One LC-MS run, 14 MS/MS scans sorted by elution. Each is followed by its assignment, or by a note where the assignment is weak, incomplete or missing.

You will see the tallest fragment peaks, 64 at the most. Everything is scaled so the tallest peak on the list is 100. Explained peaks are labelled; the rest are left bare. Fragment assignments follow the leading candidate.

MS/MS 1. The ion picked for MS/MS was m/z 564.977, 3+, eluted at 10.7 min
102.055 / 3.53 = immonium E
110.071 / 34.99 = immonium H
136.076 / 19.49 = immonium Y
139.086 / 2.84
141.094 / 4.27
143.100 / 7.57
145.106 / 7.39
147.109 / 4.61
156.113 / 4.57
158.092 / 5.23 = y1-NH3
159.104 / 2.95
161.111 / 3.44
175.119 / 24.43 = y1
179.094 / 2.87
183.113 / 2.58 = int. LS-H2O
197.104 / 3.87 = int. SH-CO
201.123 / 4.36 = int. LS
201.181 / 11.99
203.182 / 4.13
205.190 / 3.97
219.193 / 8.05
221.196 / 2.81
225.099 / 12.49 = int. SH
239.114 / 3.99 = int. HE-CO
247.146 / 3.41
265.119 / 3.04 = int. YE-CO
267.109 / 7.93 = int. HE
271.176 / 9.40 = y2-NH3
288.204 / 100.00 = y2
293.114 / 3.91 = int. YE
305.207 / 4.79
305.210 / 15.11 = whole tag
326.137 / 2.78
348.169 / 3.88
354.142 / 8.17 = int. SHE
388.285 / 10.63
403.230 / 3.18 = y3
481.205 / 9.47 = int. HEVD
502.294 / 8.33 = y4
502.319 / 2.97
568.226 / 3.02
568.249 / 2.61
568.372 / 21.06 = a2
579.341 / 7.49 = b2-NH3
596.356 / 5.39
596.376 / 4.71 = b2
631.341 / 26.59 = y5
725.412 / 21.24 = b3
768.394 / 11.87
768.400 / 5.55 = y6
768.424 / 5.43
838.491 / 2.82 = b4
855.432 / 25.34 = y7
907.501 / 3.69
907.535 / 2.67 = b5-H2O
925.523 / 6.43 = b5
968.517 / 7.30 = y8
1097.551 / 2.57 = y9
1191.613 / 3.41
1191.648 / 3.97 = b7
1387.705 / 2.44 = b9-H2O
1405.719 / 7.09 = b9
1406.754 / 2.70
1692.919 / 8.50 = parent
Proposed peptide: [iTRAQ8plex]-KYELSHEVDLR
Assignment confidence: 0.55
Runners-up: K[iTRAQ8plex]YELSHEVDLR, 0.45

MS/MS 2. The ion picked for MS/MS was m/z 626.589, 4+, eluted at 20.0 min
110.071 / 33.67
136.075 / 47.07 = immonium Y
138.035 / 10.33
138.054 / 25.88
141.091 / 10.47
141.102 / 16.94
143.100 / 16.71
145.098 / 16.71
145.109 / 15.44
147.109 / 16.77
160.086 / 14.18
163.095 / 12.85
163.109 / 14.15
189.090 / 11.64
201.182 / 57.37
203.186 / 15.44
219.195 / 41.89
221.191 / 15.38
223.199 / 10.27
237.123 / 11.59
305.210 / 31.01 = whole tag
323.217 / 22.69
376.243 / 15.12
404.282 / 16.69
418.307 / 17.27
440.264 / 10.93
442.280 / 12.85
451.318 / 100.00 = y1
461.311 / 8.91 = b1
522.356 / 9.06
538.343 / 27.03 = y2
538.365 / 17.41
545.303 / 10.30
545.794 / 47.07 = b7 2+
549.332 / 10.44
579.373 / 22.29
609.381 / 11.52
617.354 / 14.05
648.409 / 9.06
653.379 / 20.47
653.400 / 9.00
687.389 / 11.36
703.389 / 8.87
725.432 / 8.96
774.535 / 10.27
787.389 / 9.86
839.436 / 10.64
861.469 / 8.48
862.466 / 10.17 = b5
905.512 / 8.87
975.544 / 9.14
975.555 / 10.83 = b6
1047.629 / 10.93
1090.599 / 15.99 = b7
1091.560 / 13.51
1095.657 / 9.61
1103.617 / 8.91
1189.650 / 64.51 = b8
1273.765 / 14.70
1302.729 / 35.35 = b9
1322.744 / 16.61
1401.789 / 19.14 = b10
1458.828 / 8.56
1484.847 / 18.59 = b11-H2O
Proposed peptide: [iTRAQ8plex]-RN[Deamidated]GQTLN[Deamidated]VLVTYDANSK[iTRAQ8plex]
Assignment confidence: 0.90

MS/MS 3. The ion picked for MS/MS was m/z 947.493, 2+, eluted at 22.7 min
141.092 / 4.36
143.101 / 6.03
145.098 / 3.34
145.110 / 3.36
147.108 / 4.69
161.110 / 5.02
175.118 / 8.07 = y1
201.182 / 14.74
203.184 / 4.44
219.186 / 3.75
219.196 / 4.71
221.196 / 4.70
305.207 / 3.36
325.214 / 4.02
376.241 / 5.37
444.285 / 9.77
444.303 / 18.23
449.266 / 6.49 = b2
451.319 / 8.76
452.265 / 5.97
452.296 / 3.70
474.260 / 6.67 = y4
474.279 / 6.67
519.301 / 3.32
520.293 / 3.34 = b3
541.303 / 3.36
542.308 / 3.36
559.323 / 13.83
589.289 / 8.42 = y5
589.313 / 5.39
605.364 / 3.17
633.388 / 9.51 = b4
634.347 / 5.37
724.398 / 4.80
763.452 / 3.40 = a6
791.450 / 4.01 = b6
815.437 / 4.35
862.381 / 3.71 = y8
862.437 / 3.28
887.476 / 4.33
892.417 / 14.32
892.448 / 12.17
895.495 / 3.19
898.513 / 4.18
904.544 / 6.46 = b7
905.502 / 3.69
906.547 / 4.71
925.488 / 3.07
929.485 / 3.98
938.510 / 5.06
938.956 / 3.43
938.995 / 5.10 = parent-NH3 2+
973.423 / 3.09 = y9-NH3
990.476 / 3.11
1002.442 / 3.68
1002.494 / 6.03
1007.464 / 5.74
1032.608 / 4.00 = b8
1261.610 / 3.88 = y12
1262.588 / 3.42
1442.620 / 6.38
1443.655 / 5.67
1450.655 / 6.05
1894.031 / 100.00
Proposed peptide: [iTRAQ8plex]-GSALSALQGTN[Deamidated]DEIGR
Assignment confidence: 0.95

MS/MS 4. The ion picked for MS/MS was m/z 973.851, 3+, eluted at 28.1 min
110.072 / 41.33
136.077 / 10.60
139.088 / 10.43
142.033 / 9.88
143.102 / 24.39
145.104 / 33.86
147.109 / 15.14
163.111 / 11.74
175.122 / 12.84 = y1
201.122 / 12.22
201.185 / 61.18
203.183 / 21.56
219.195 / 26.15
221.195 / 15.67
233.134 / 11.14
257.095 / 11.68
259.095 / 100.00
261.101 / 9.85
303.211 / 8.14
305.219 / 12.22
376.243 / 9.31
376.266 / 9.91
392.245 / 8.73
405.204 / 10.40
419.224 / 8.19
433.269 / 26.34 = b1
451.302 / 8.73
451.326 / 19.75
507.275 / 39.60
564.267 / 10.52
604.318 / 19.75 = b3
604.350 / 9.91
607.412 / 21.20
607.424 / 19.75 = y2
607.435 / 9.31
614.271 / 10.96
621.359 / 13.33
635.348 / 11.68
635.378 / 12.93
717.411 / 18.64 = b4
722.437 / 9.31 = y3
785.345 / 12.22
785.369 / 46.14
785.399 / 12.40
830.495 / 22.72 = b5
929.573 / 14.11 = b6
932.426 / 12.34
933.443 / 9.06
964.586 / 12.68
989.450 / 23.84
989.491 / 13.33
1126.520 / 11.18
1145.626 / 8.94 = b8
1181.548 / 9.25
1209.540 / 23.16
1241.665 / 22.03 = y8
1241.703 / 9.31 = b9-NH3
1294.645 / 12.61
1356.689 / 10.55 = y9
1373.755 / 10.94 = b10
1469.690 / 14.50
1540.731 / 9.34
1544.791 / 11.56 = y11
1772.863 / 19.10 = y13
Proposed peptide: [iTRAQ8plex]-QGNLLVTDLDSTN[Deamidated]GTFVDDK[iTRAQ8plex]R via the M+2 peak
Assignment confidence: 0.90

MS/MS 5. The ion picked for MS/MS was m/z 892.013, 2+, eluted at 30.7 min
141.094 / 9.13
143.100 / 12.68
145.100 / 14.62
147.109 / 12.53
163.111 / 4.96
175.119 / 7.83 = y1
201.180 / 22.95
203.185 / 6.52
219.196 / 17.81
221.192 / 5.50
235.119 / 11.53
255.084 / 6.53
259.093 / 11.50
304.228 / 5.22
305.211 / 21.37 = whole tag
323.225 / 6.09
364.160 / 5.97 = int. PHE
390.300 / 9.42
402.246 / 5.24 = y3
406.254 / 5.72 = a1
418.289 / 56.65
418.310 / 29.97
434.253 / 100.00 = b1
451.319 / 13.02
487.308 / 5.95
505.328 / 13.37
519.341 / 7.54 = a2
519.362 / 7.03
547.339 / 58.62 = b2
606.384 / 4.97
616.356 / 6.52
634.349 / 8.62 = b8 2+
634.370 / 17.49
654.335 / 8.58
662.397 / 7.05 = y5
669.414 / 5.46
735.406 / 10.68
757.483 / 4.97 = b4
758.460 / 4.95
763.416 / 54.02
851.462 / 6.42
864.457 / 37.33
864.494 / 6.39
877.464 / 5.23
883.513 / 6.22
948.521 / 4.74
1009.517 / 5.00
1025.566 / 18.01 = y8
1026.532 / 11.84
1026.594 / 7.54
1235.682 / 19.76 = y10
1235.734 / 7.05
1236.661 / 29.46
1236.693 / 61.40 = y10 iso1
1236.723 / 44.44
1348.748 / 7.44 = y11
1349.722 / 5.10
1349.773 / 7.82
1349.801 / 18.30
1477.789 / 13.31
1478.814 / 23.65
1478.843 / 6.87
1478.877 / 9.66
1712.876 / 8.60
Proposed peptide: [iTRAQ8plex]-EIPLPHEFLLNR via the M+1 peak
Assignment confidence: 0.50
Runners-up: [iTRAQ8plex]-EIPLPHEFILNR via the M+1 peak, 0.50

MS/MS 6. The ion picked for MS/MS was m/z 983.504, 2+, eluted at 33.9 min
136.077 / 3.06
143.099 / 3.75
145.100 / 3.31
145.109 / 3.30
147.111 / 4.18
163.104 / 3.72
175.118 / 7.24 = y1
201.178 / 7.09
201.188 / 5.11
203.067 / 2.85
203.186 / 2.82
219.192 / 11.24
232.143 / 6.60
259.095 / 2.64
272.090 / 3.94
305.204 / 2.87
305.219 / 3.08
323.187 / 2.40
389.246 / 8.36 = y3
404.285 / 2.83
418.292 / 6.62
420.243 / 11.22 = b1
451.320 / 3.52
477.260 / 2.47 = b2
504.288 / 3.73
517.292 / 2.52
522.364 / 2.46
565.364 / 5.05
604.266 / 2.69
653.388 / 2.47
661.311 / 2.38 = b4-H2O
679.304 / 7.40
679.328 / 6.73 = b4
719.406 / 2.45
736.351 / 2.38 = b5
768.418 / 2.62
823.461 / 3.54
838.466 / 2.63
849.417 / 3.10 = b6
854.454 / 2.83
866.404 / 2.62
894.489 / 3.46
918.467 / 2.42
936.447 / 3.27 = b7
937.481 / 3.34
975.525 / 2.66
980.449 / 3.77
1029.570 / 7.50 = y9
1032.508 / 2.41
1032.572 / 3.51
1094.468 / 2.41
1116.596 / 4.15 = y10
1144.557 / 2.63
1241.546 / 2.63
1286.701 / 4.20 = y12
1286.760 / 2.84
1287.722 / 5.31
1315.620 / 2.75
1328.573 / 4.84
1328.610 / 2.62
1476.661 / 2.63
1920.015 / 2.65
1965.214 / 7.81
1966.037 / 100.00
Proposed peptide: [iTRAQ8plex]-DGSDGLSPSELVDTLR via the M+1 peak
Assignment confidence: 0.99

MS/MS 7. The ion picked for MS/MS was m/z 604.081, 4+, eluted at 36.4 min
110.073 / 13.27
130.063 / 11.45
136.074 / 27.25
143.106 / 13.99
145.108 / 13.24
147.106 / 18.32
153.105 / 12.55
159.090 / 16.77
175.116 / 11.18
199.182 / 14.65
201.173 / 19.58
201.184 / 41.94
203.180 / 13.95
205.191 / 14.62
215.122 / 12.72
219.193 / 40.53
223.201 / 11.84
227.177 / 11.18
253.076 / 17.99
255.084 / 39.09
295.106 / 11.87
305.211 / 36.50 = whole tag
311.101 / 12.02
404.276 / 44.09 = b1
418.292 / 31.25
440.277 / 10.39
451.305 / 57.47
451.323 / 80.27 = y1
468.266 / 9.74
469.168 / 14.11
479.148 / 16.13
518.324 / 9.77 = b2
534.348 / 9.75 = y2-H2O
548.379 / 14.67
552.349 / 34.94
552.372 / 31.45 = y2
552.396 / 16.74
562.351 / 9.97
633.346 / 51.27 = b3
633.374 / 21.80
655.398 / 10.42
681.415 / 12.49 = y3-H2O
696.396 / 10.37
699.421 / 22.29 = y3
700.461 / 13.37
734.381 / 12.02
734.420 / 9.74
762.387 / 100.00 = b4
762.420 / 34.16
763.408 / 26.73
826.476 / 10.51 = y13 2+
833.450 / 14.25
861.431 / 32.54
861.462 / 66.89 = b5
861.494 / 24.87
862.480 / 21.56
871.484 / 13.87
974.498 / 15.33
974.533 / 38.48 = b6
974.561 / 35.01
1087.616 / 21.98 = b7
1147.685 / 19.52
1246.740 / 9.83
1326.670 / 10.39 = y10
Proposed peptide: [iTRAQ8plex]-VNDEVLLLSDGN[Ammonia-loss]GTFTK[iTRAQ8plex]
Assignment confidence: 0.65

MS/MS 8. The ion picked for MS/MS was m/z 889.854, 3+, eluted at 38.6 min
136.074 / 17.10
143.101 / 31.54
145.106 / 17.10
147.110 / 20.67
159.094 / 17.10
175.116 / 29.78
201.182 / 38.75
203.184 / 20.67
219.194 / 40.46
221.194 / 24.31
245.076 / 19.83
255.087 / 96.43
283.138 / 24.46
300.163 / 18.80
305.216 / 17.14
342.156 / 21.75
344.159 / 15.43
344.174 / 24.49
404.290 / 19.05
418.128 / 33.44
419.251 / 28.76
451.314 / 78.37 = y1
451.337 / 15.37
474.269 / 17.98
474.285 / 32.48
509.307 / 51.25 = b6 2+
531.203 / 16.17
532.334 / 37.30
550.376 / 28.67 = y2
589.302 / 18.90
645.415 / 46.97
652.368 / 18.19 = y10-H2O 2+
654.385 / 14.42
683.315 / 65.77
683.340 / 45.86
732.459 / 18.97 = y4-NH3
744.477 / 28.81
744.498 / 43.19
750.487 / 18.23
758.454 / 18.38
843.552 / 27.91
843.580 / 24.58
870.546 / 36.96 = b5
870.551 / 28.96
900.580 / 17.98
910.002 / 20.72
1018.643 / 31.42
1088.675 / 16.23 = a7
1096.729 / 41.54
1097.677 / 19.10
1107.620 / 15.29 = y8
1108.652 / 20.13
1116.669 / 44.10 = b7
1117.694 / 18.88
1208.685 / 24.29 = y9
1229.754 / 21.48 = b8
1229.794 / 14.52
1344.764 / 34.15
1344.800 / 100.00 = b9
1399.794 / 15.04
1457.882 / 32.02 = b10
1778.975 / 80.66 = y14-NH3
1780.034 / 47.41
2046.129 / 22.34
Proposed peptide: [iTRAQ8plex]-RQPALFVIDITSGDVQAVK[iTRAQ8plex] via the M+2 peak
Assignment confidence: 0.99

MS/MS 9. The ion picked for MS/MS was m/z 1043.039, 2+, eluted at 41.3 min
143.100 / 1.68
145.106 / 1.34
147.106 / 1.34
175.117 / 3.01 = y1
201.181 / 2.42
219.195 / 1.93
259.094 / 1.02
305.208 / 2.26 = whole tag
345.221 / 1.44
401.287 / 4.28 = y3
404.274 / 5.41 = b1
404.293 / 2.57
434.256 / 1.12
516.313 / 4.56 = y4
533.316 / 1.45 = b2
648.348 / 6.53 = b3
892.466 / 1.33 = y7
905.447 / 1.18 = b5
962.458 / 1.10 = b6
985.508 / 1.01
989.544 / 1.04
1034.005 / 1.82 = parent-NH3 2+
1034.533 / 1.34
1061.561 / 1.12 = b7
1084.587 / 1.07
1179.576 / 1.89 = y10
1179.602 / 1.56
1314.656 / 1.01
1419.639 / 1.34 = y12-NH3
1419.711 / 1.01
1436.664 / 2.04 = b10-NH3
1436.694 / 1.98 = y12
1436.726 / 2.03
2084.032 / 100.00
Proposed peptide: [iTRAQ8plex]-VEN[Deamidated]QEGVMNFDDILR via the M+1 peak
Assignment confidence: 0.90

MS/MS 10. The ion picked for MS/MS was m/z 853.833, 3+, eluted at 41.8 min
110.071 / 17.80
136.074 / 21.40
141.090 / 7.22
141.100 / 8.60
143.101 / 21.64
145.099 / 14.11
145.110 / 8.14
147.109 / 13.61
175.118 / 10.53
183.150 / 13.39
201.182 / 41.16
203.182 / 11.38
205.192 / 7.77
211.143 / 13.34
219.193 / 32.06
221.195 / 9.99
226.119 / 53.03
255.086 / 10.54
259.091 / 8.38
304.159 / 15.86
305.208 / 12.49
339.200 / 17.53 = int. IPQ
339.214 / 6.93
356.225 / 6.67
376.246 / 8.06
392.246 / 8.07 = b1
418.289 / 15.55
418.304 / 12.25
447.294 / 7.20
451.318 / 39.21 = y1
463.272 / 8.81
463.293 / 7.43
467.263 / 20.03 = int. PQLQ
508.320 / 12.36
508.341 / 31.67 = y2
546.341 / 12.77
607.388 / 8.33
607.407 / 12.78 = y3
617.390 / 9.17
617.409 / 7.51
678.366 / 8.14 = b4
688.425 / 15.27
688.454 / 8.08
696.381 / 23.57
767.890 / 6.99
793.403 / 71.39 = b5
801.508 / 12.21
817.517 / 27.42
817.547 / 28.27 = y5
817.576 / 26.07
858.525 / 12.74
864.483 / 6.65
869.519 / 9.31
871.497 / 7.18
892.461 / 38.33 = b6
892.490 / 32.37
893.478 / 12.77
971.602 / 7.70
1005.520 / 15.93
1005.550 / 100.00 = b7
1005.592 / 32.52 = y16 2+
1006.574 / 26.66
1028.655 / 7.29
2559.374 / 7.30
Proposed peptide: [iTRAQ8plex]-SASQN[Deamidated]VIPQLQSALPLVGK[iTRAQ8plex]
Assignment confidence: 0.98

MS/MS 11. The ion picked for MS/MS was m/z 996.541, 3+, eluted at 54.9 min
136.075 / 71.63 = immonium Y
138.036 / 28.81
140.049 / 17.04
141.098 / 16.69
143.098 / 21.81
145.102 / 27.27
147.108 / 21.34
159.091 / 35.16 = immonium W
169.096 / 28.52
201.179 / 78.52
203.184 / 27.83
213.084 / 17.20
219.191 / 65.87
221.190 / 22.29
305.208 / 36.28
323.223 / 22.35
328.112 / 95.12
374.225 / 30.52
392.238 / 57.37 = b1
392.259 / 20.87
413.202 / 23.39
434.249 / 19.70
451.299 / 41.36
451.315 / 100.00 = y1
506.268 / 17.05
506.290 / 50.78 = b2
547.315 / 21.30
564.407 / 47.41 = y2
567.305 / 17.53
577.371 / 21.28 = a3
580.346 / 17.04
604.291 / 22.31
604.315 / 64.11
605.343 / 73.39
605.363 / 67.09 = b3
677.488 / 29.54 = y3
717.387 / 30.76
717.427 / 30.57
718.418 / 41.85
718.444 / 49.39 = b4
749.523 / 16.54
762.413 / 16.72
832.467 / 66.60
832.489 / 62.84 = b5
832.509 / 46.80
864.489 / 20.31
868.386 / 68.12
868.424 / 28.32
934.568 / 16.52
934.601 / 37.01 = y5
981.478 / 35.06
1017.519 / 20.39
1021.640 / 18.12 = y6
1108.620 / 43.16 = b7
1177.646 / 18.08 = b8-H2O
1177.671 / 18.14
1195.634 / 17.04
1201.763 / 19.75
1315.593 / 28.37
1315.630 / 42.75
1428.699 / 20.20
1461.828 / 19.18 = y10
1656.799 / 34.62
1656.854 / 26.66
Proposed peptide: [iTRAQ8plex]-SNVINYLSLSEPDDISWALIK[iTRAQ8plex] via the M+2 peak
Assignment confidence: 0.90

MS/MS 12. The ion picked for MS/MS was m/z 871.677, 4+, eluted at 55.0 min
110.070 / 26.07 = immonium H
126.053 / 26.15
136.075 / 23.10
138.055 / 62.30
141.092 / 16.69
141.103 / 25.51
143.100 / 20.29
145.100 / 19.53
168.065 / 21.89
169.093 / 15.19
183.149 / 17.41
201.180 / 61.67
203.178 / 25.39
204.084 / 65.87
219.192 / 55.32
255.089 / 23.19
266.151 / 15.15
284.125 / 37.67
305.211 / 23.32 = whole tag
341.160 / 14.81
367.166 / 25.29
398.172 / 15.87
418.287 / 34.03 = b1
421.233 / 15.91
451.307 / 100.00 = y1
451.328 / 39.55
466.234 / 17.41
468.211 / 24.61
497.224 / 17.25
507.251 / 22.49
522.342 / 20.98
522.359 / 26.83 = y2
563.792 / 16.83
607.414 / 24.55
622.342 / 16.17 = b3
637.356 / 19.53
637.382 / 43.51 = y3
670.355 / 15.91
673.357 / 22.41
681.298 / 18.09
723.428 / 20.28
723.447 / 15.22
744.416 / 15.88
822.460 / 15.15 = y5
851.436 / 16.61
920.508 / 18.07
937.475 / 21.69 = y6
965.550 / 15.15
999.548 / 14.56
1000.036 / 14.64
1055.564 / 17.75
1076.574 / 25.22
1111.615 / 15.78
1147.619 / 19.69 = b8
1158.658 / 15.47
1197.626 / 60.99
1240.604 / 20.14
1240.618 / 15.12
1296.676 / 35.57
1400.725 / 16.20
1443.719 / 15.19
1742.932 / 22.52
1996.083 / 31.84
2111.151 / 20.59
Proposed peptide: [iTRAQ8plex]-LM[Oxidation]GLDSPLLSTIHHMMDMSDDNADAK[iTRAQ8plex] via the M+1 peak
Assignment confidence: 0.60

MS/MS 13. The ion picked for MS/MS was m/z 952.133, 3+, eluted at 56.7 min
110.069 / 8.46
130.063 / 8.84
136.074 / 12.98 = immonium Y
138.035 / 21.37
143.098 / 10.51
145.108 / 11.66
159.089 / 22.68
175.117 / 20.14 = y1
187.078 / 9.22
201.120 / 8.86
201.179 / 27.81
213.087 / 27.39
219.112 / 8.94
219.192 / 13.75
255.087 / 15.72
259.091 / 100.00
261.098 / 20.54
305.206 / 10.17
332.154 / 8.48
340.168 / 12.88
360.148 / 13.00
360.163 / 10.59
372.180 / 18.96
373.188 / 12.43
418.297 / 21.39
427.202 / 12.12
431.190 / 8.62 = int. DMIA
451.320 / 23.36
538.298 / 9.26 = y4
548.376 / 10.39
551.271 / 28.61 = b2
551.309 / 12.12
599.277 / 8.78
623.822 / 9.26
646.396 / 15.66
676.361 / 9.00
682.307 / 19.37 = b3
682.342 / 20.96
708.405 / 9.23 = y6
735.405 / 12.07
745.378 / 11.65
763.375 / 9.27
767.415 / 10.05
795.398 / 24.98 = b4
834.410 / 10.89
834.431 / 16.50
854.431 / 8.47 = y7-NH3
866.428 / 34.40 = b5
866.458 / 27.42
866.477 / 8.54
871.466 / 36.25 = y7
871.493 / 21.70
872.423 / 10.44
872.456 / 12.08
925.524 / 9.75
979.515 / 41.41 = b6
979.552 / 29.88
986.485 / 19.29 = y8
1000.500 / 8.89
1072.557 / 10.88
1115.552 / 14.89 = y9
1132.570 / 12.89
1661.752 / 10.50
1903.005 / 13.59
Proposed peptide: [iTRAQ8plex]-MDMIAIPDFAAGAMEN[Deamidated]YGLVTYR
Assignment confidence: 0.90

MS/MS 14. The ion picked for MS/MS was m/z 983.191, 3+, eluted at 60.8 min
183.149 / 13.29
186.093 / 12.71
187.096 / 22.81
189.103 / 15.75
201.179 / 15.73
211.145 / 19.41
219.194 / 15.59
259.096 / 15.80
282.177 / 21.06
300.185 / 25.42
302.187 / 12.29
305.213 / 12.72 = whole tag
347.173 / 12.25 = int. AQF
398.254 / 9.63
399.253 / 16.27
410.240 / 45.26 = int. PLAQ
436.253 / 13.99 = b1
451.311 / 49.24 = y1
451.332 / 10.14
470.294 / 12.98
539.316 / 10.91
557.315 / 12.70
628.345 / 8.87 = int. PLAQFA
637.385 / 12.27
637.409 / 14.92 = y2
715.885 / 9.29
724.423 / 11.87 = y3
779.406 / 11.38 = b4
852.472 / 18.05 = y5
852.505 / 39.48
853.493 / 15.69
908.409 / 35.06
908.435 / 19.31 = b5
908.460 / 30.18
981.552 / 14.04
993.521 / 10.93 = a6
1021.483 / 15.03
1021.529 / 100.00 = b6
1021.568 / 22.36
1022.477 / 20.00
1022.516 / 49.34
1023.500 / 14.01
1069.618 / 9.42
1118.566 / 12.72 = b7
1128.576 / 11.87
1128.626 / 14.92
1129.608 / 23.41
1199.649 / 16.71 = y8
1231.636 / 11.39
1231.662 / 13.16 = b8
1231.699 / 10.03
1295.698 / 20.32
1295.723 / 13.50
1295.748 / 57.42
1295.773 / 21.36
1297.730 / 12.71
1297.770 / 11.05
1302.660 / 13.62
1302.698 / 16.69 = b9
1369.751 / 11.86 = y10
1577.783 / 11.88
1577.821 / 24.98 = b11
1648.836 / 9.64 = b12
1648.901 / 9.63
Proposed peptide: [iTRAQ8plex]-MLDDEIPLAQFAVAFEGASWK[iTRAQ8plex] via the M+1 peak
Assignment confidence: 0.99

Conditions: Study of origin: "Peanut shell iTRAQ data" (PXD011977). The sample is from Arachis hypogaea. The sample: run type: fraction series; material: shell; extract: high-pH reversed-phase peptide fraction; itraq channels: mixed treatment conditions. Protein cleavage by trypsin. Spectra from TripleTOF 5600.